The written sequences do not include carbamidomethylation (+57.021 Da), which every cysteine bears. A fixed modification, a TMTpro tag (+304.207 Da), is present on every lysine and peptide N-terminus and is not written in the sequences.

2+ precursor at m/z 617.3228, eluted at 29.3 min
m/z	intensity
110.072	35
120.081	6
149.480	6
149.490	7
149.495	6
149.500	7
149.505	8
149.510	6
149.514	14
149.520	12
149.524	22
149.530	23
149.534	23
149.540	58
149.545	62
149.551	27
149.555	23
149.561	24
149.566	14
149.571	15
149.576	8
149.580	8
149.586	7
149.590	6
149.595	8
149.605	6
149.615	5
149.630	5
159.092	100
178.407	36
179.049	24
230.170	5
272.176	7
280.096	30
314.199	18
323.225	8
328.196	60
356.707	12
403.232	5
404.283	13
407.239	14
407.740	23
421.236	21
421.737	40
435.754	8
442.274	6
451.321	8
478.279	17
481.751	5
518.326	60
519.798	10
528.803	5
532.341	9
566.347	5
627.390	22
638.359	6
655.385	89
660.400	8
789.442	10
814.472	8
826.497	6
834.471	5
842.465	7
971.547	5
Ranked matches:
1) VNHWLTC: near certain
Chemical formula: C49[13C]7H85N13[15N]2O14S
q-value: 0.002
Protein match: Unconventional myosin-VI (MYO6, Q9UM54)
Protein positions: 784-790
Protein's organism: Homo sapiens
Observed mass: 1232.631 Da
Peptide ends: one end was not made by the enzyme
Order not shown by the fragments: none
Ion assignments: y1 (179.049) | y2 (280.096) | b1 (404.283) | b2 (518.326) | b3 (655.385) | b4^2 (421.236) | b3-17 (638.359) | a3 (627.390) | imm H (110.072) | imm W (159.092)

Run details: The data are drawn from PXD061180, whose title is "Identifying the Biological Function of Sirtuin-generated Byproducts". The origin of the sample is Homo sapiens. Recorded for this sample: strain: HCT116; material: cell lysate; extract: soluble fraction after 48-58 °C heat gradient; multiplexed treatments: water control, O-acetyl-ADP-ribose, ADP-ribose, nicotinamide, NAD, AMP (1 mM each). Enzymatic digestion was performed using trypsin. Acquired on Orbitrap Fusion Lumos with HCD.